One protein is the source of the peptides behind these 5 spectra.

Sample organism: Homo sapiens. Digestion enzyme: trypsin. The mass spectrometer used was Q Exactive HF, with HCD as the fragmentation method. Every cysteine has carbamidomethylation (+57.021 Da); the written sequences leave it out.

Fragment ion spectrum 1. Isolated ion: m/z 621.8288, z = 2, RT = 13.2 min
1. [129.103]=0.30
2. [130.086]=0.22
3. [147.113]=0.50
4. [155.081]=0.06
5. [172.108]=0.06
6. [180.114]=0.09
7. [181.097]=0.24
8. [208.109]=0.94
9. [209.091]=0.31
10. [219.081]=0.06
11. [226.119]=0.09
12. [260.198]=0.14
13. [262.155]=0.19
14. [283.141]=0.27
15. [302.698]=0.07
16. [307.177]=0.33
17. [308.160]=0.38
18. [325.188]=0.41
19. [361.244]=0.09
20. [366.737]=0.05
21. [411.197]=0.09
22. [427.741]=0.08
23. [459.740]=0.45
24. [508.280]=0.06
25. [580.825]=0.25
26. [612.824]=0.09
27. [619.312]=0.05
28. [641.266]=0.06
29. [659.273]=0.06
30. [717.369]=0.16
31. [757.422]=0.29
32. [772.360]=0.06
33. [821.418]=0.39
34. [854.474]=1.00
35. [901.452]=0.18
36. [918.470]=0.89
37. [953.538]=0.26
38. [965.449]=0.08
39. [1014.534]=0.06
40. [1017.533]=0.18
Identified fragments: 129.103 -> y1-H2O, 130.086 -> y1-NH3, 147.113 -> y1, 155.081 -> internal PG, 208.109 -> b2-H2O, 209.091 -> b2-NH3, 226.119 -> b2, 260.198 -> y2, 283.141 -> internal PGQ, 307.177 -> b3-H2O, 308.160 -> b3-NH3, 325.188 -> b3, 361.244 -> y3, 411.197 -> internal PGQQ, 427.741 -> y8-CH4SO 2+, 459.740 -> y8 2+, 508.280 -> y4, 612.824 -> precursor-H2O 2+, 619.312 -> y5-NH3, 717.369 -> b7-H2O, 757.422 -> y7-CH4SO, 821.418 -> y7, 854.474 -> y8-CH4SO, 901.452 -> y8-NH3, 918.470 -> y8, 953.538 -> y9-CH4SO, 965.449 -> b9-H2O, 1017.533 -> y9
Plausible peptides:
1. QPVPGQQM[+15.9949]TLK: confident

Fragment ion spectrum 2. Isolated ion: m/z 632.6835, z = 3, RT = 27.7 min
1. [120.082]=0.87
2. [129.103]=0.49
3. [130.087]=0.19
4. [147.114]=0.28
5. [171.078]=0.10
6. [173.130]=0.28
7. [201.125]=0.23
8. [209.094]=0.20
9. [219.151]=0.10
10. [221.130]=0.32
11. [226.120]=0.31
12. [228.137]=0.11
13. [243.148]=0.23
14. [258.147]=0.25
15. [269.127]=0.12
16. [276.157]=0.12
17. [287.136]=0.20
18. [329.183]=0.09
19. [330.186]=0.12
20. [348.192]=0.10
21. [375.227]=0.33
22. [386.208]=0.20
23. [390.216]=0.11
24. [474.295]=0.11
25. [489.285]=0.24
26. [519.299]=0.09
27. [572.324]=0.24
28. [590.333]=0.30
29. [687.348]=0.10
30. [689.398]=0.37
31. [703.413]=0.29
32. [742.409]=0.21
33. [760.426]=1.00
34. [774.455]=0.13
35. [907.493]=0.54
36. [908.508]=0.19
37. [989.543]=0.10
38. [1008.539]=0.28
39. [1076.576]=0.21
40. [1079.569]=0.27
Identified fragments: 120.082 -> imm F, 129.103 -> y1-H2O, 130.087 -> y1-NH3, 147.114 -> y1, 173.130 -> internal VT-CO, 201.125 -> internal VT, 226.120 -> b2-NH3, 228.137 -> internal VQ, 243.148 -> b2, 258.147 -> y2-H2O, 269.127 -> internal GTQ-H2O, 276.157 -> y2, 287.136 -> internal GTQ, 329.183 -> internal TVQ, 330.186 -> internal FVT-H2O, 348.192 -> internal FVT, 375.227 -> y3, 386.208 -> internal GTQV, 390.216 -> b3, 474.295 -> y4, 489.285 -> b4, 572.324 -> b5-H2O, 590.333 -> b5, 689.398 -> b6, 742.409 -> y7-H2O, 760.426 -> y7, 907.493 -> y8, 989.543 -> b9, 1008.539 -> y9, 1079.569 -> y10
Plausible peptides:
1. NKFVTVQATFGTQVVEK: fairly confident

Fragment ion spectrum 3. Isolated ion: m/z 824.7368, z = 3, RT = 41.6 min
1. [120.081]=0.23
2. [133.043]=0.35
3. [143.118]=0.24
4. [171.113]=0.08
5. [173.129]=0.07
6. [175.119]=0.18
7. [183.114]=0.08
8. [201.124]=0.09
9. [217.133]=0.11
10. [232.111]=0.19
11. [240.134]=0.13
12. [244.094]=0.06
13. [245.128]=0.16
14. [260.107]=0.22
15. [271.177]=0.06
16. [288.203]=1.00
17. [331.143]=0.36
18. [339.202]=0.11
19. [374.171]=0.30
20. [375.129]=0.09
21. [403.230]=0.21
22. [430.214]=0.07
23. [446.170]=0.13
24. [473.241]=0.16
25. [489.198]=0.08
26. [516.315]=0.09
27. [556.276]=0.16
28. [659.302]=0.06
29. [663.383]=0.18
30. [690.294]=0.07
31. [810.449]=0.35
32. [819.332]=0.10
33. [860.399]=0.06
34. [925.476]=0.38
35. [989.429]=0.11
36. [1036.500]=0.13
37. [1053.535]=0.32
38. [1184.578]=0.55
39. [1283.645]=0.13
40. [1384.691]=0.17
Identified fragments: 120.081 -> imm F, 133.043 -> imm C(cam), 143.118 -> a2, 171.113 -> b2, 173.129 -> internal VT-CO, 175.119 -> y1, 183.114 -> internal VT-H2O, 201.124 -> internal VT, 217.133 -> internal PF-CO, 232.111 -> internal CV-CO, 244.094 -> internal QD, 245.128 -> internal PF, 260.107 -> internal CV, 271.177 -> y2-NH3, 288.203 -> y2, 331.143 -> b3, 374.171 -> internal PFE, 403.230 -> y3, 430.214 -> b4, 446.170 -> internal CVAD, 473.241 -> internal PFEV, 489.198 -> internal DPFE, 516.315 -> y4, 663.383 -> y5, 810.449 -> y6, 860.399 -> b8, 925.476 -> y7, 989.429 -> b9, 1036.500 -> y8-NH3, 1053.535 -> y8, 1184.578 -> y9, 1283.645 -> y10, 1384.691 -> y11
Plausible peptides:
1. GICVADPFEVTVMQDFFIDLR: confident

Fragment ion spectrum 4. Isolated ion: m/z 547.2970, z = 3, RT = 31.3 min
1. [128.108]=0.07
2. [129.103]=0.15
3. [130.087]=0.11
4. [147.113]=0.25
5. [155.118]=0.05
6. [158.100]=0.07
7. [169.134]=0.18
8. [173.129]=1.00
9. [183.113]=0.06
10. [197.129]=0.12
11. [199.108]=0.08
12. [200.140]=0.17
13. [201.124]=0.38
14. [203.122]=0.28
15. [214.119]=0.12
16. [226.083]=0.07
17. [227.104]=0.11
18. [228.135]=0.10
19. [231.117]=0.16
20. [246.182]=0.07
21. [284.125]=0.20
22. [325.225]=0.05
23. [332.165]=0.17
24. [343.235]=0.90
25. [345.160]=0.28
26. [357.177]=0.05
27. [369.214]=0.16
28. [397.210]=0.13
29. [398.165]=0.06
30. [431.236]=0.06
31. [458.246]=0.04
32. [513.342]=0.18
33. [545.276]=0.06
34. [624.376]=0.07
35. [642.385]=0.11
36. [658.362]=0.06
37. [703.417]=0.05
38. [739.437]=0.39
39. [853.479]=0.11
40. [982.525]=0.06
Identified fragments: 129.103 -> y1-H2O, 130.087 -> y1-NH3, 147.113 -> y1, 169.134 -> internal PV-CO, 173.129 -> a2, 183.113 -> b2-H2O, 197.129 -> internal PV, 199.108 -> internal PE-CO, 200.140 -> internal NI-CO, 201.124 -> b2, 203.122 -> internal VM-CO, 214.119 -> internal VN, 227.104 -> internal PE, 228.135 -> internal NI, 231.117 -> internal VM, 246.182 -> y2, 284.125 -> internal PEG, 325.225 -> y3-H2O, 332.165 -> b3, 343.235 -> y3, 345.160 -> internal MVN, 357.177 -> internal NIE, 397.210 -> internal PEGI, 398.165 -> internal NPEG, 431.236 -> b4, 458.246 -> internal MVNI, 513.342 -> y5, 545.276 -> b5, 624.376 -> y6-H2O, 642.385 -> y6, 658.362 -> b6, 739.437 -> y7, 853.479 -> y8, 982.525 -> y9
Plausible peptides:
1. TVMVNIENPEGIPVK: confident

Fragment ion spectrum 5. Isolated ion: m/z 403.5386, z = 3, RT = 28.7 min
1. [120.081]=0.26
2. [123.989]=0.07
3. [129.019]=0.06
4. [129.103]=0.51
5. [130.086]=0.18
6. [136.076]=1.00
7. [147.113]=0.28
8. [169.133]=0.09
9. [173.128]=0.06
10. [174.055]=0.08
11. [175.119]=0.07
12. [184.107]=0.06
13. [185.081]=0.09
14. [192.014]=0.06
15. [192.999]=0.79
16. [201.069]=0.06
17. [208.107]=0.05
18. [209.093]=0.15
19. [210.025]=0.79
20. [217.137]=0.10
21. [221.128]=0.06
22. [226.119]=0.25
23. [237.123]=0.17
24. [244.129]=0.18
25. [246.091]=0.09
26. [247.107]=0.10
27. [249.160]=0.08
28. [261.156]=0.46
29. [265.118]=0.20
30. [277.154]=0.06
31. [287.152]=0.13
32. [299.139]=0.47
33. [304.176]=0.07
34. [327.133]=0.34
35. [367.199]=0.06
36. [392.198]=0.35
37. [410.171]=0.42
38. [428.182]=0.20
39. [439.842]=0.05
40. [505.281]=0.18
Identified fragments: 129.103 -> y1-H2O, 130.086 -> y1-NH3, 136.076 -> imm Y, 147.113 -> y1, 237.123 -> internal YT-CO, 244.129 -> y2-NH3, 246.091 -> internal MN, 247.107 -> internal YT-H2O, 249.160 -> internal YL-CO, 261.156 -> y2, 265.118 -> internal YT, 277.154 -> internal YL, 299.139 -> a2, 327.133 -> b2, 392.198 -> y3, 410.171 -> b3-H2O, 428.182 -> b3, 505.281 -> y4
Plausible peptides:
1. YYTYLIMNK: confident

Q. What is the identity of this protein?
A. Complement C3 (C3, P01024).